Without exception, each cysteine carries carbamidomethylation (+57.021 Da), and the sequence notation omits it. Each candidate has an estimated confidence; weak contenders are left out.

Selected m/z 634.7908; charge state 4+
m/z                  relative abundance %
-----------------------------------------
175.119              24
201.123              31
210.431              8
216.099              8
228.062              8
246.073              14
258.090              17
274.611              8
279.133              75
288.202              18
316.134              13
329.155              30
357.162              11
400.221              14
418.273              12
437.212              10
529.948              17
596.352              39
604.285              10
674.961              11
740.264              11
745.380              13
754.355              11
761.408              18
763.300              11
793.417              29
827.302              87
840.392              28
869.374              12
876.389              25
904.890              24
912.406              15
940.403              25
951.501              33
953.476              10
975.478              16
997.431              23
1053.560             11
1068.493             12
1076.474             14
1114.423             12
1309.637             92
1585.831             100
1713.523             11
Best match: WHSGELDCEIPCVIANHDDLR
Probability correct: 90%
PTMs: only the fixed ones | Elemental formula: C107H162N32O36S2 | Calculated monoisotopic mass: 2535.1271 Da | Error: +2.8 ppm | Matched intensity: 19% | Cleavages seen: 6 of 20 | Taxon: Pseudomonas aeruginosa
Ion assignments: 1309.64 [y11], 840.39 [y7], 175.12 [y1], 288.20 [y2], 1114.42 [b9], 437.21 [y11+++], 953.48 [y8]

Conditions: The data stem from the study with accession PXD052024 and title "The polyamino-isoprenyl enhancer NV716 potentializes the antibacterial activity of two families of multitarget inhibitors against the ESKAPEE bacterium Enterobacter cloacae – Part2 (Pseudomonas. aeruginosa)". Organism(s): Pseudomonas aeruginosa BWHPSA046. Conditions of this sample: strain: PAO1; material: total cell lysate; extract: streptavidin enrichment of desthiobiotin-clicked proteins. The digestion used trypsin. The measurements were made on Q Exactive Plus. Charge deconvolution was applied to those fragments whose charge was readable.